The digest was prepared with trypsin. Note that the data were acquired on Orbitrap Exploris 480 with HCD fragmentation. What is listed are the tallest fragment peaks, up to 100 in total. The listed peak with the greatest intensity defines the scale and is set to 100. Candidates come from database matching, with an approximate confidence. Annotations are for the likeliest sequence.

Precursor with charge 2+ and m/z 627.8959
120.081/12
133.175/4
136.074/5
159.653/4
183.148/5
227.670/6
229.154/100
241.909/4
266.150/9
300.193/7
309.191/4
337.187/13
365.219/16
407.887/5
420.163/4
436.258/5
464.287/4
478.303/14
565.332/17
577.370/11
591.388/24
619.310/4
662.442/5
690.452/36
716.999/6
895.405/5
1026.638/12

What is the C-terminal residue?
Leucine or isoleucine [L/I].

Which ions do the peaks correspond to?
229.154,y2 +PL
300.193,y3 +A
565.332,y6 +PPA
365.219,b4
464.287,b5 +V
577.370,b6 +I
690.452,b7 +I
1026.638,b11
266.150,int PPA
337.187,int PPAA
478.303,int PPAVI
591.388,int PPAVII

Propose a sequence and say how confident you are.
{"VPPAVIIPPAAPL": "high, 99%"}